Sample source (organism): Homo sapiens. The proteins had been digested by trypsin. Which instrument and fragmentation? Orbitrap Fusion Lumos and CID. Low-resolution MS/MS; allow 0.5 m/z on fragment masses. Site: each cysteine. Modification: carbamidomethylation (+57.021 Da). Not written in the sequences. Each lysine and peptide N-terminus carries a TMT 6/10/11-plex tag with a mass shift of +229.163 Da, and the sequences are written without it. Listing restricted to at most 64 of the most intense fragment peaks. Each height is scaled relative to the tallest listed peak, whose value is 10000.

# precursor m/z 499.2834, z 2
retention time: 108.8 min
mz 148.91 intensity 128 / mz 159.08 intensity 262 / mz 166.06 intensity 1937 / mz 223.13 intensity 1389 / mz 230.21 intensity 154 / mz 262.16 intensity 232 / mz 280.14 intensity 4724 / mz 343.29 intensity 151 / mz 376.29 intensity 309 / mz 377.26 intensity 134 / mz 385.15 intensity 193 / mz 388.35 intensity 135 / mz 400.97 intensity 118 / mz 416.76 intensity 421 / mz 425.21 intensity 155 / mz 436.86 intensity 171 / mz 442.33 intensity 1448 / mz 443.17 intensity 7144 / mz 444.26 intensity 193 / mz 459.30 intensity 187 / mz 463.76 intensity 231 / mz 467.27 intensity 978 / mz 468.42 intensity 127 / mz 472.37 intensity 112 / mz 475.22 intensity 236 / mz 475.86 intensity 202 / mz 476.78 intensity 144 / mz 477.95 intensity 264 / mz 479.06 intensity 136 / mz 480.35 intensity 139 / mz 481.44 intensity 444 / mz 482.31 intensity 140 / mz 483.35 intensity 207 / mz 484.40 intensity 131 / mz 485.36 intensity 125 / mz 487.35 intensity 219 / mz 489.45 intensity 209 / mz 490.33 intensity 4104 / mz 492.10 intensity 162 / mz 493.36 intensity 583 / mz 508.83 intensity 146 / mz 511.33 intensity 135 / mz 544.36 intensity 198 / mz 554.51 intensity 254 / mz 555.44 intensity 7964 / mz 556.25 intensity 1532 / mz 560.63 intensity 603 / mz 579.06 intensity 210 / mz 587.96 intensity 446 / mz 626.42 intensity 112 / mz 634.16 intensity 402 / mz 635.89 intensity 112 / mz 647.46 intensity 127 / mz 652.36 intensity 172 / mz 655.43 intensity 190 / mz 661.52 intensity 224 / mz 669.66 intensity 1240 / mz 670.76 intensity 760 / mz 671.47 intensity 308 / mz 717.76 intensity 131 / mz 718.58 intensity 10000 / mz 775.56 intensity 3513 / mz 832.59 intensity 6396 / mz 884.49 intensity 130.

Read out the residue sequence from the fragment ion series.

Neutral precursor mass: 996.552 Da, from m/z 499.2834 at charge 2+.

The y series is read from the C-terminus and starts from water plus a proton (19.018):
y1 166.06: +147.04 = a mass that would fit F, or M(+15.99)
y2 223.13: +57.07 = G
y3 280.14: +57.01 = G
y4 443.17: +163.03 = Y
y5 556.25: +113.08 = L/I
Delta (MH+ - last y): 441.31 = a gap that may be D + P, or L/I + V, after taking off the terminal +229.16 (this step gives no order)

b ions: N-terminus first, starting mass one proton (1.007):
b2 442.33: +441.32 = a gap that may be D + P, or L/I + V, after taking off the terminal +229.16 (this step gives no order)
b3 555.44: +113.11 = L/I
b4 718.58: +163.14 = Y
b5 775.56: +56.98 = G
b6 832.59: +57.03 = G
From: last b ion; to: whole peptide (MH+ - H2O); difference: 146.96 = a mass that would fit F, or M(+15.99)

These singly charged ions give only part of the sequence: [gap 441.32]LYGG[gap 147.04]. L = Leu or Ile.

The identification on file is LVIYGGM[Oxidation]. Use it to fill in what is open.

441.32 = [TMT6plex]-LV (calculated 441.315)
147.04 = M[Oxidation] (calculated 147.035)
Calculated mass 996.552 Da; observed 996.552 Da.

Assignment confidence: secure
Assignments:
166.06  y(1)
223.13  y(2)
262.16  y(3)-H2O
280.14  y(3)
442.33  b(2)
443.17  y(4)
444.26  y(4) iso1
490.33  p-H2O++
555.44  b(3)
556.25  y(5)
718.58  b(4)
775.56  b(5)
832.59  b(6)